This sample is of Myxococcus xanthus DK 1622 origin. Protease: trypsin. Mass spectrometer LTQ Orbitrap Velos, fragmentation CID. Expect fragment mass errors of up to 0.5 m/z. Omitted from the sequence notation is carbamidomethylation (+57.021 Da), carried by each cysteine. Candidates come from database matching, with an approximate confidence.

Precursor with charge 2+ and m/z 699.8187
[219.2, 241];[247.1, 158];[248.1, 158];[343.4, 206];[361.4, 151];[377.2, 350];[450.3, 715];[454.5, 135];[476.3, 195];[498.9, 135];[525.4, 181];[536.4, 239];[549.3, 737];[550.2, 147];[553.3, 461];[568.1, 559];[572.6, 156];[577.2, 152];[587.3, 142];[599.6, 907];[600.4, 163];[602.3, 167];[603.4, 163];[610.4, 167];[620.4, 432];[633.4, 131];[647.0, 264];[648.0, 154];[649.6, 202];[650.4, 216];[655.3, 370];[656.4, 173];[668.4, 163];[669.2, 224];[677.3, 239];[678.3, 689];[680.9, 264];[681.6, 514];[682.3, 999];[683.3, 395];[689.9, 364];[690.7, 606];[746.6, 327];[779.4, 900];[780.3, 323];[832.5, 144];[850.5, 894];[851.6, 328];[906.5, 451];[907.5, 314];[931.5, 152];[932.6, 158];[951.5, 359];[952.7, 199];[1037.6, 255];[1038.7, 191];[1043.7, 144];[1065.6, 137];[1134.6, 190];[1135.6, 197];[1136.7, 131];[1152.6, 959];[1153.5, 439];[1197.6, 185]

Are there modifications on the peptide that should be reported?
Negative.

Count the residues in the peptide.
It contains 12 residues.

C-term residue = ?
Arginine, i.e. R.

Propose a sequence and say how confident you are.
1. FVSNTATEVCDR, probability 99%

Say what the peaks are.
450.3 = y3 +CDR, 549.3 = y4 +V, 678.3 = y5 +E, 779.4 = y6 +T, 850.5 = y7 +A, 951.5 = y8 +T, 476.3 = y8^2+, 1065.6 = y9 +N, 1152.6 = y10 +S, 247.1 = b2 +FV, 620.4 = b6, 1134.6 = y10-H2O, 602.3 = b6-H2O, 931.5 = b9-H2O, 932.6 = b9-NH3, 219.2 = a2, 690.7 = precursor-H2O^2+, 550.2 = y4 iso1, 780.3 = y6 iso1, 851.6 = y7 iso1, 952.7 = y8 iso1, 1153.5 = y10 iso1

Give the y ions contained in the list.
y3, y4, y5, y6, y7, y8, y9 and y10.

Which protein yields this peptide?
Lipoprotein (MXAN_3906, Q1D5I7), residues 320 to 331.

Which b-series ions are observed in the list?
b2 and b6.